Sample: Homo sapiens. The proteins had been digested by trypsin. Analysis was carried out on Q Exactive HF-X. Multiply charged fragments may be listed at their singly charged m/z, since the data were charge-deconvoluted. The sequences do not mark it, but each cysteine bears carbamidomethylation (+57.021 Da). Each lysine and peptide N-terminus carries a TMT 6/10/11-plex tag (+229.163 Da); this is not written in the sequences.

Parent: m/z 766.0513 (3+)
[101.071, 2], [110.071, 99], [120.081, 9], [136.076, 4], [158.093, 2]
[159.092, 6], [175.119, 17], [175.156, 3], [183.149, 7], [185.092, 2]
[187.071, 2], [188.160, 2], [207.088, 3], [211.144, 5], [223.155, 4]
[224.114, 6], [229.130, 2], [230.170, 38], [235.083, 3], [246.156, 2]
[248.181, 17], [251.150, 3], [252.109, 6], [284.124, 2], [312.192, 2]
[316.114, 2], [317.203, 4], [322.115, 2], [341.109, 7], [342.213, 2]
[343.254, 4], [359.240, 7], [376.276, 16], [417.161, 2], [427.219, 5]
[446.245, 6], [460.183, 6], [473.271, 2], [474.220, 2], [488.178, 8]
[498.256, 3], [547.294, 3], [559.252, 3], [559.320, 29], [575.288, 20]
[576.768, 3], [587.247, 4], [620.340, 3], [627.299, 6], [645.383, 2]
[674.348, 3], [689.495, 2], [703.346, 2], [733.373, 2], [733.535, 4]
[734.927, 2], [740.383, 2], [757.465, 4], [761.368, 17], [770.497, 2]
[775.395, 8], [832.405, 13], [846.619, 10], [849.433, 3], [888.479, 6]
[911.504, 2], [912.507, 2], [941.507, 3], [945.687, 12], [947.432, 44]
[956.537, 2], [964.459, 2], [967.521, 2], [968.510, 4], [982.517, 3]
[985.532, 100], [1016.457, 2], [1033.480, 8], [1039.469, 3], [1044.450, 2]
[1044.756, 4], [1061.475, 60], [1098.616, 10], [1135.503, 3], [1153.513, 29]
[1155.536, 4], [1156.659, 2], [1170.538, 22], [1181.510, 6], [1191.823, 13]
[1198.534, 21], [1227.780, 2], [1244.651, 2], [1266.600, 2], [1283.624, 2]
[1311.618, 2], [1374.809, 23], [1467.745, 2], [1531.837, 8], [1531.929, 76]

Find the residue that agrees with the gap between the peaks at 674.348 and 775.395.
Measured gap 101.047 versus residue mass 101.048: a match to threonine (T).

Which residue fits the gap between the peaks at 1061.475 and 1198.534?
Subtraction gives 137.059, which matches the residue mass of histidine (H) (137.059).

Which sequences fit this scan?
SEEWADNHLPLTDAELAR
Match confidence: 0.99

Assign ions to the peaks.
y(1)+ +R = 175.119; y(2)+ +A = 246.156; y(3)+ +L = 359.240; y(5)+ +AE = 559.320; y(6)+ +D = 674.348; y(7)+ +T = 775.395; y(8)+ +L = 888.479; y(9)+ +P = 985.532; y(10)+ +L = 1098.616; b(1)+ +S = 317.203; b(2)+ +E = 446.245; b(3)+ +E = 575.288; b(4)+ +W = 761.368; b(5)+ +A = 832.405; b(6)+ +D = 947.432; b(7)+ +N = 1061.475; b(8)+ +H = 1198.534; b(9)+ +L = 1311.618; y(1)-NH3+ = 158.093; y(2)-NH3+ = 229.130; y(3)-NH3+ = 342.213; y(9)-H2O+ = 967.521; y(9)-NH3+ = 968.510; b(7)-NH3+ = 1044.450; b(8)-NH3+ = 1181.510; a(3)+ = 547.294; a(4)+ = 733.373; a(7)+ = 1033.480; a(8)+ = 1170.538; a(9)+ = 1283.624; int. LP-CO = 183.149; int. AD = 187.071; int. LP = 211.144; int. HL-CO = 223.155; int. NH-CO = 224.114; int. HL = 251.150; int. NH = 252.109; int. PLT = 312.192; int. DAE = 316.114; int. TDAE = 417.161; int. PLTD = 427.219; int. PLTDA = 498.256; int. PLTDAE = 627.299; imm H = 110.071; imm W = 159.092; cleaved tag = 230.170

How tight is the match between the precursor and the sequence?
Expected m/z 766.0518; deviation -0.6 ppm.